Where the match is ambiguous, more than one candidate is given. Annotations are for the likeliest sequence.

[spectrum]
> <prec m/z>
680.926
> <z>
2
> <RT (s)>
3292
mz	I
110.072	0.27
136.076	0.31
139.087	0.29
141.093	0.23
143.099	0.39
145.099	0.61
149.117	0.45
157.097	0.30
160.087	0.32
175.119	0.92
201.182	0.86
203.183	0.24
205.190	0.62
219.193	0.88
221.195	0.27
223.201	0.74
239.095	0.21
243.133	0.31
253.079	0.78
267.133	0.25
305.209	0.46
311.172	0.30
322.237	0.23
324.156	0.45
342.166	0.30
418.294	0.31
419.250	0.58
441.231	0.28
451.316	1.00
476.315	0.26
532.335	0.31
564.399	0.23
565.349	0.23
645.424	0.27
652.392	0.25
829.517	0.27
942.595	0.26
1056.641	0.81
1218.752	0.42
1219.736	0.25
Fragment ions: {"y1": 175.119, "y7": 829.517, "y8": 942.595, "b1": 419.250, "b2": 532.335, "b3": 645.424}
Rank 1: (itraq8)-NIIISLIDR - 0.95
Calculated monoisotopic mass: 1359.8393 Da; Matched intensity: 16%; Bonds covered: 4 of 8; Measured neutral mass: 1359.837 Da; Order not fixed by the main ion series: I4-D8

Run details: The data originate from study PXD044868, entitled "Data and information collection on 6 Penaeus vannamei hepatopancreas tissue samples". organism=Penaeus vannamei. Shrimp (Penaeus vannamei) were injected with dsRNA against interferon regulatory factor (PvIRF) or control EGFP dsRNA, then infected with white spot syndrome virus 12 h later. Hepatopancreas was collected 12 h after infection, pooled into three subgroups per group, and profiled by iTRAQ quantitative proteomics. The sample: material: hepatopancreas; treatment: white spot syndrome virus infection; time: 12 h post infection. The digestion used trypsin. The mass spectrometer was Q Exactive HF.